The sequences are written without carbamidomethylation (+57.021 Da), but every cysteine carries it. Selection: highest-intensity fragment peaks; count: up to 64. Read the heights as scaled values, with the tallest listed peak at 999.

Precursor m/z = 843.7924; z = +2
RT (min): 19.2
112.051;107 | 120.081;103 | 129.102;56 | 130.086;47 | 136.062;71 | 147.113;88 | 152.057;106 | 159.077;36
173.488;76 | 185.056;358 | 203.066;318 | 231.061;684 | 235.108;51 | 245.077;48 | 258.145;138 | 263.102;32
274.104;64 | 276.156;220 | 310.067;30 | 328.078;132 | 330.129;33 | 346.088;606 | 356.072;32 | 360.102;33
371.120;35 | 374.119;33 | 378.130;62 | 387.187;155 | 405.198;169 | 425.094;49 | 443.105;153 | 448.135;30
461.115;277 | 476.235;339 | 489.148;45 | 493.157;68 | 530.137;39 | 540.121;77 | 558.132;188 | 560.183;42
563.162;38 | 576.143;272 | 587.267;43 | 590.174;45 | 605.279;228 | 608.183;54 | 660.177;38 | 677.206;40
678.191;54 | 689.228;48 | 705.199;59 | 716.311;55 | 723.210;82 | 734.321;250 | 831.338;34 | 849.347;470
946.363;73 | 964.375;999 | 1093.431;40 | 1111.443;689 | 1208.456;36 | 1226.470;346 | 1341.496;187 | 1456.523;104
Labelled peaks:
immonium F 120.08
y(1)-H2O 129.10
y(1)-NH3 130.09
y(1) 147.11
a(2) 203.07
b(2) 231.06
internal-DF-CO 235.11
internal-DE 245.08
y(2)-H2O 258.15
internal-DF 263.10
y(2) 276.16
b(3)-H2O 328.08
internal-EEA 330.13
b(3) 346.09
internal-DDE 360.10
internal-DEE 374.12
internal-DDF 378.13
y(3)-H2O 387.19
y(3) 405.20
b(4)-H2O 443.11
b(4) 461.12
y(4) 476.24
internal-DDEE 489.15
internal-DDDF 493.16
b(5)-H2O 558.13
b(5) 576.14
y(5)-H2O 587.27
y(5) 605.28
b(6)-H2O 705.20
y(6)-H2O 716.31
b(6) 723.21
y(6) 734.32
y(7)-H2O 831.34
y(7) 849.35
y(8)-H2O 946.36
y(8) 964.38
y(9)-H2O 1093.43
y(9) 1111.44
y(10)-H2O 1208.46
y(10) 1226.47
y(11) 1341.50
y(12) 1456.52
Sequences that fit:
1) DDDDDFDDEEAEEK | 99%
PTMs: none
Chemical formula: C66H91N15O37
Share of listed intensity explained: 85%
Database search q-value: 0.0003
Protein's organism: Homo sapiens
Neutral mass: 1685.570 Da
Order not shown by the fragments: none

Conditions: The sample is from Homo sapiens. Sample conditions: strain: SH-SY5Y; material: conditioned culture medium (secretome); genotype: wild type; medium: serum-free RPMI. Digest: trypsin. Fragmentation by HCD; spectra measured on Orbitrap Fusion.